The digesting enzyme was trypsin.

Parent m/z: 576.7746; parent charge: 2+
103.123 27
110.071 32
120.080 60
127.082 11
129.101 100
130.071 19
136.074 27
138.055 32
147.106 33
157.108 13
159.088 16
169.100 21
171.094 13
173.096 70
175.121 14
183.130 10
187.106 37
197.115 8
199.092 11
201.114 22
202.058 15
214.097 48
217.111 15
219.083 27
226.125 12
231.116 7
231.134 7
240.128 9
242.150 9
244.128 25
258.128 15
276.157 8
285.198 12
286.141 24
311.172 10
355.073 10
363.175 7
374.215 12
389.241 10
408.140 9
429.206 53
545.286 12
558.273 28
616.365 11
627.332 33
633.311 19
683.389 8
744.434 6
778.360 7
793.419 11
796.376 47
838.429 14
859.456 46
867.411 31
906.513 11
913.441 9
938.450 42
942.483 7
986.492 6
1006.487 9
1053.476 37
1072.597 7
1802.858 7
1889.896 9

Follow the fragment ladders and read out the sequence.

Neutral mass 1151.535 Da (precursor m/z 576.7746, 2+).

Reading from the C-terminal end, the y series starts at water plus a proton (19.018):
y2 276.157: +257.139 = a gap that may be E + K, or R + T (this step gives no order)
y3 389.241: +113.084 = L/I
y5 633.311: +244.070 = a gap that may be D + E, or M(+15.99) + P (this step gives no order)
y6 796.376: +163.065 = Y
y7 867.411: +71.035 = A
y8 938.450: +71.039 = A
y9 1053.476: +115.026 = D
From the last y ion to the intact peptide (MH+): 99.07 = V

So far the sequence reads VDAAY[244.070 Da]L[257.139 Da], with masses in place of the unread parts. Read L as L or I.

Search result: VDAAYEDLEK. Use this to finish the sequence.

- ED: calculated 244.070, observed 244.070
- EK: calculated 257.138, observed 257.139
Peptide mass: 1151.535 Da (calculated).

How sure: very strong
Matched peaks: y2 at 276.157, y3 at 389.241, y5 at 633.311, y6 at 796.376, y7 at 867.411, y8 at 938.450, y9 at 1053.476, b3 at 286.141, y6-H2O at 778.360, a2 at 187.106, int. YED at 408.140, imm. Y at 136.074